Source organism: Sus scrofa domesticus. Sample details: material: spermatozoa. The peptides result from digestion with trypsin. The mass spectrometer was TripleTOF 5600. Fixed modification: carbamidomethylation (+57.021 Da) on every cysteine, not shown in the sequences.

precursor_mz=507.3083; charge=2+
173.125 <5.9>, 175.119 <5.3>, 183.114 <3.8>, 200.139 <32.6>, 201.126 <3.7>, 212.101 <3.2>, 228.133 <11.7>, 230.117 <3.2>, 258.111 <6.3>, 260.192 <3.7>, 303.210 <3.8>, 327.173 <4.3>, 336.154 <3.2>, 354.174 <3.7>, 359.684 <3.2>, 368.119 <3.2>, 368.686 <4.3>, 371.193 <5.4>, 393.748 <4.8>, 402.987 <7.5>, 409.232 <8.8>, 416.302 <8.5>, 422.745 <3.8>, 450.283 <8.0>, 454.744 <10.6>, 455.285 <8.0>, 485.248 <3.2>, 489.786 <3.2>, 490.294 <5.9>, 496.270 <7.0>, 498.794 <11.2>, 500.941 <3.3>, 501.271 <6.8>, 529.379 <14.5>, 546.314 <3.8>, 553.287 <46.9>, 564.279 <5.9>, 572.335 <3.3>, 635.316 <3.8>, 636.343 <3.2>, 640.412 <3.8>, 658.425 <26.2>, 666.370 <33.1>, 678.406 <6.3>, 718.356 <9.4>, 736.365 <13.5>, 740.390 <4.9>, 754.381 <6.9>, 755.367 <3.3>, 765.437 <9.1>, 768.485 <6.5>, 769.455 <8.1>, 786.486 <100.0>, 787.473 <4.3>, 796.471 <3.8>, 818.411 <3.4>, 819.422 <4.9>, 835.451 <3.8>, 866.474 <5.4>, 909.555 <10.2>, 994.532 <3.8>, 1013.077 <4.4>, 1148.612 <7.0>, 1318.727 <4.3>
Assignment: NIQELLKR
Probability: 99%
Calculated monoisotopic mass: 1012.6029 Da
Share of listed intensity explained: 44%
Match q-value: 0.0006
Neutral mass: 1012.602 Da
Interpreted peaks:
- y1, 175.119
- y2, 303.210
- y3, 416.302
- y4, 529.379
- y5, 658.425
- y6, 786.486
- y6(2+), 393.748
- y7(2+), 450.283
- b2, 228.133
- y5-H2O, 640.412
- y6-H2O, 768.485
- y6-NH3, 769.455
- a2, 200.139
- prec-NH3(2+), 498.794
- int. QE, 258.111
- int. IQE, 371.193